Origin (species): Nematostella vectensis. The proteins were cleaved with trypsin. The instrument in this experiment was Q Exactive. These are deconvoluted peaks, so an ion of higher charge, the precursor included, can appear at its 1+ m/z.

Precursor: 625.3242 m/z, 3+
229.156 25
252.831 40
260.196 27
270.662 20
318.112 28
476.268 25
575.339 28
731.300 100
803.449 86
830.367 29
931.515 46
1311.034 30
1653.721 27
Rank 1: [Carbamidomethyl]-MEGLQDVIQDIVSEIK
Assignment confidence: toss-up
Runners-up: M[Carbamidomethyl]EGLQDVIQDIVSEIK, long shot; ME[Carbamidomethyl]GLQDVIQDIVSEIK, long shot; MEGLQD[Carbamidomethyl]VIQDIVSEIK, long shot
The peaks do not settle the modification site.
Observed mass: 1872.951 Da
Ions assigned, assuming the first: {"y_2": 260.20, "b_2": 318.11, "y_4": 476.27, "y_5": 575.34, "b_6": 731.30, "y_7": 803.45, "b_7": 830.37, "y_8": 931.52}